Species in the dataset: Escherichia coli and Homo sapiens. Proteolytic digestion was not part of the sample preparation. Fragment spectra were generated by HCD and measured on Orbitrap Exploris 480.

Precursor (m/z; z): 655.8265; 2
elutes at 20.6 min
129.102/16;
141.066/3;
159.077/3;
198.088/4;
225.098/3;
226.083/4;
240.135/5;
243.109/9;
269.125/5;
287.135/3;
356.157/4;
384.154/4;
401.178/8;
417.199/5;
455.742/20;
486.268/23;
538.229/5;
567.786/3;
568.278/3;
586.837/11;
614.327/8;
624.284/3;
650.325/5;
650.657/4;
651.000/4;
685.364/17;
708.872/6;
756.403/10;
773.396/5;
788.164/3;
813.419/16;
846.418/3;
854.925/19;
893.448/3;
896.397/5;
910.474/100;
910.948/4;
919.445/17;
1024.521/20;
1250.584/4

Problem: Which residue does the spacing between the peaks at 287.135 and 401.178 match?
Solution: A difference of 114.043 is observed; it matches asparagine (N), residue mass 114.043.

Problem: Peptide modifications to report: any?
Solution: Negative.

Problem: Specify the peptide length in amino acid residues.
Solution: The peptide is 13 residues long.

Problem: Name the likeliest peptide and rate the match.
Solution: ASQNPGAAQPRDV 0.99

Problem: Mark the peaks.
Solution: 141.07 b2-H2O, 159.08 b2, 243.11 internal QN, 269.13 b3-H2O, 287.14 b3, 384.15 b4-NH3, 401.18 b4, 455.74 y9^2+, 486.27 y4, 538.23 b6-NH3, 567.79 y11-H2O^2+, 568.28 y11-NH3^2+, 614.33 y5, 685.36 y6, 756.40 y7, 813.42 y8, 893.45 y9-NH3, 910.47 y9, 1024.52 y10